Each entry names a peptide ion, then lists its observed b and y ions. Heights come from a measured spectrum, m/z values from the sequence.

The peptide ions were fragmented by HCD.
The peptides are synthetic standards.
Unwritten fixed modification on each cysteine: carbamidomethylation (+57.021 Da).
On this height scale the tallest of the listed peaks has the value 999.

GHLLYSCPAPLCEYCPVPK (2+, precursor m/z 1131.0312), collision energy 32
Mz 147.113 Int 39 "y1"
Mz 195.088 Int 679 "b2"
Mz 244.166 Int 513 "y2"
Mz 308.172 Int 999 "b3"
Mz 421.256 Int 286 "b4"
Mz 440.287 Int 114 "y4"
Mz 584.319 Int 187 "b5"
Mz 600.317 Int 82 "y5"
Mz 671.351 Int 96 "b6"
Mz 763.381 Int 66 "y6"
Mz 831.376 Int 149 "b14^2"
Mz 831.382 Int 149 "b7"
Mz 892.423 Int 30 "y7"
Mz 928.435 Int 26 "b8"
Mz 999.472 Int 116 "b9"
Mz 1052.454 Int 45 "y8"
Mz 1262.591 Int 234 "y10"
Mz 1333.628 Int 55 "y11"
Mz 1430.681 Int 351 "y12"
Mz 1590.711 Int 77 "y13"
Mz 1677.743 Int 134 "y14"
Mz 1840.807 Int 86 "y15"

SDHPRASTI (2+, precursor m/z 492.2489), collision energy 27
Mz 132.102 Int 135 "y1"
Mz 203.066 Int 45 "b2"
Mz 340.125 Int 386 "b3"
Mz 376.178 Int 66 "b7^2"
Mz 391.219 Int 629 "y4"
Mz 391.219 Int 629 "y7^2"
Mz 426.702 Int 113 "b8^2"
Mz 448.733 Int 84 "y8^2"
Mz 644.373 Int 999 "y6"
Mz 751.348 Int 62 "b7"
Mz 781.432 Int 68 "y7"

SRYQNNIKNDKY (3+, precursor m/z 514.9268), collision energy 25
Mz 182.081 Int 522 "y1"
Mz 244.140 Int 27 "b2"
Mz 268.135 Int 21 "b4^2"
Mz 310.176 Int 116 "y2"
Mz 325.156 Int 44 "b5^2"
Mz 334.174 Int 48 "y5^2"
Mz 382.178 Int 198 "b6^2"
Mz 390.716 Int 46 "y6^2"
Mz 407.204 Int 31 "b3"
Mz 438.720 Int 75 "b7^2"
Mz 447.738 Int 24 "y7^2"
Mz 502.767 Int 11 "b8^2"
Mz 504.759 Int 27 "y8^2"
Mz 535.262 Int 117 "b4"
Mz 539.246 Int 167 "y4"
Mz 559.789 Int 86 "b9^2"
Mz 568.788 Int 17 "y9^2"
Mz 617.302 Int 622 "b10^2"
Mz 649.305 Int 146 "b5"
Mz 650.320 Int 101 "y10^2"
Mz 667.341 Int 322 "y5"
Mz 681.350 Int 999 "b11^2"
Mz 763.348 Int 246 "b6"
Mz 780.425 Int 48 "y6"
Mz 876.432 Int 131 "b7"
Mz 894.468 Int 14 "y7"
Mz 1004.527 Int 44 "b8"
Mz 1118.570 Int 10 "b9"

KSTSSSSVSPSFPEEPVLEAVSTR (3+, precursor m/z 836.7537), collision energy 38
Mz 159.095 Int 202 "b3^2"
Mz 175.119 Int 371 "y1"
Mz 276.167 Int 53 "y2"
Mz 363.199 Int 147 "y3"
Mz 462.267 Int 95 "y4"
Mz 486.280 Int 39 "y9^2"
Mz 533.304 Int 400 "y5"
Mz 662.347 Int 291 "y6"
Mz 665.310 Int 69 "b7"
Mz 737.383 Int 31 "y13^2"
Mz 764.378 Int 114 "b8"
Mz 775.431 Int 369 "y7"
Mz 851.411 Int 178 "b9"
Mz 874.499 Int 119 "y8"
Mz 971.552 Int 999 "y9"
Mz 1035.495 Int 82 "b11"
Mz 1100.595 Int 168 "y10"
Mz 1182.564 Int 81 "b12"
Mz 1229.637 Int 81 "y11"
Mz 1326.690 Int 218 "y12"

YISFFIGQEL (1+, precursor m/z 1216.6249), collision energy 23
Mz 559.309 Int 648 "y5"
Mz 658.324 Int 560 "b5"
Mz 706.377 Int 363 "y6"
Mz 771.408 Int 936 "b6"
Mz 853.445 Int 226 "y7"
Mz 940.477 Int 293 "y8"
Mz 956.488 Int 679 "b8"
Mz 1085.530 Int 999 "b9"

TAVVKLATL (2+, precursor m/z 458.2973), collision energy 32
Mz 132.102 Int 211 "y1"
Mz 173.092 Int 999 "b2"
Mz 233.150 Int 206 "y2"
Mz 272.160 Int 201 "b3"
Mz 304.187 Int 17 "y3"
Mz 342.226 Int 15 "b7^2"
Mz 371.229 Int 58 "b4"
Mz 417.271 Int 30 "y4"
Mz 545.366 Int 464 "y5"
Mz 612.408 Int 193 "b6"
Mz 644.434 Int 469 "y6"
Mz 683.445 Int 93 "b7"
Mz 743.503 Int 339 "y7"
Mz 784.493 Int 26 "b8"
Mz 814.540 Int 57 "y8"

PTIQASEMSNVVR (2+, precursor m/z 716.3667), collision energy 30
Mz 175.119 Int 189 "y1"
Mz 199.108 Int 358 "b2"
Mz 274.187 Int 68 "y2"
Mz 312.192 Int 116 "b3"
Mz 373.256 Int 25 "y3"
Mz 440.250 Int 220 "b4"
Mz 487.299 Int 32 "y4"
Mz 511.287 Int 100 "b5"
Mz 574.331 Int 115 "y5"
Mz 705.371 Int 249 "y6"
Mz 834.414 Int 200 "y7"
Mz 921.446 Int 771 "y8"
Mz 992.483 Int 999 "y9"
Mz 1120.542 Int 605 "y10"
Mz 1233.626 Int 291 "y11"
Mz 1334.673 Int 144 "y12"

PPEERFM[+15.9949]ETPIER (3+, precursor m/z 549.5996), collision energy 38
Mz 175.119 Int 944 "y1"
Mz 195.113 Int 49 "b2"
Mz 257.653 Int 135 "y4^2"
Mz 304.162 Int 90 "y2"
Mz 305.153 Int 27 "b5^2"
Mz 308.177 Int 18 "y5^2"
Mz 324.155 Int 23 "b3"
Mz 417.246 Int 84 "y3"
Mz 452.205 Int 27 "b7^2"
Mz 453.198 Int 16 "b4"
Mz 514.298 Int 854 "y4"
Mz 516.726 Int 27 "b8^2"
Mz 567.250 Int 94 "b9^2"
Mz 597.800 Int 92 "y9^2"
Mz 609.299 Int 9 "b5"
Mz 615.346 Int 358 "y5"
Mz 615.777 Int 10 "b10^2"
Mz 662.322 Int 399 "y10^2"
Mz 672.319 Int 11 "b11^2"
Mz 726.843 Int 419 "y11^2"
Mz 736.840 Int 12 "b12^2"
Mz 744.389 Int 776 "y6"
Mz 775.369 Int 999 "y12^2"
Mz 891.424 Int 22 "y7"
Mz 1038.492 Int 31 "y8"
Mz 1133.493 Int 7 "b9"

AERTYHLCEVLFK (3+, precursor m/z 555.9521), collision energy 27
Mz 147.113 Int 347 "y1"
Mz 294.181 Int 202 "y2"
Mz 379.683 Int 520 "b6^2"
Mz 398.207 Int 37 "y6^2"
Mz 407.265 Int 41 "y3"
Mz 436.225 Int 194 "b7^2"
Mz 454.749 Int 139 "y7^2"
Mz 458.236 Int 16 "b4"
Mz 506.334 Int 43 "y4"
Mz 516.240 Int 137 "b8^2"
Mz 523.279 Int 84 "y8^2"
Mz 580.761 Int 586 "b9^2"
Mz 621.299 Int 128 "b5"
Mz 630.296 Int 999 "b10^2"
Mz 635.376 Int 86 "y5"
Mz 655.334 Int 31 "y10^2"
Mz 686.838 Int 554 "b11^2"
Mz 733.385 Int 16 "y11^2"
Mz 758.358 Int 335 "b6"
Mz 760.372 Int 129 "b12^2"
Mz 795.407 Int 379 "y6"
Mz 871.442 Int 39 "b7"
Mz 908.491 Int 231 "y7"

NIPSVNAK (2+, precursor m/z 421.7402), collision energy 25
Mz 147.113 Int 6 "y1"
Mz 218.150 Int 4 "y2"
Mz 228.134 Int 134 "b2"
Mz 308.177 Int 307 "y6^2"
Mz 325.187 Int 2 "b3"
Mz 332.193 Int 34 "y3"
Mz 364.719 Int 3 "y7^2"
Mz 431.261 Int 21 "y4"
Mz 518.293 Int 47 "y5"
Mz 615.346 Int 999 "y6"
Mz 728.430 Int 1 "y7"

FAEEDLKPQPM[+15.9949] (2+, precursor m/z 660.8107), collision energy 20
Mz 166.053 Int 14 "y1"
Mz 219.113 Int 301 "b2"
Mz 263.106 Int 999 "y2"
Mz 348.155 Int 195 "b3"
Mz 391.165 Int 7 "y3"
Mz 422.715 Int 5 "y7^2"
Mz 477.198 Int 122 "b4"
Mz 488.217 Int 325 "y4"
Mz 529.761 Int 8 "b9^2"
Mz 551.758 Int 212 "y9^2"
Mz 578.288 Int 40 "b10^2"
Mz 587.276 Int 65 "y10^2"
Mz 592.225 Int 135 "b5"
Mz 616.312 Int 331 "y5"
Mz 705.309 Int 195 "b6"
Mz 729.396 Int 168 "y6"
Mz 833.404 Int 105 "b7"
Mz 844.423 Int 205 "y7"
Mz 930.457 Int 9 "b8"
Mz 973.466 Int 180 "y8"
Mz 1058.515 Int 379 "b9"
Mz 1102.509 Int 150 "y9"
Mz 1173.546 Int 27 "y10"

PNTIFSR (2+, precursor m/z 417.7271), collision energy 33
Mz 175.119 Int 625 "y1"
Mz 212.103 Int 444 "b2"
Mz 262.151 Int 114 "y2"
Mz 409.219 Int 709 "y3"
Mz 522.303 Int 446 "y4"
Mz 623.351 Int 737 "y5"
Mz 737.394 Int 999 "y6"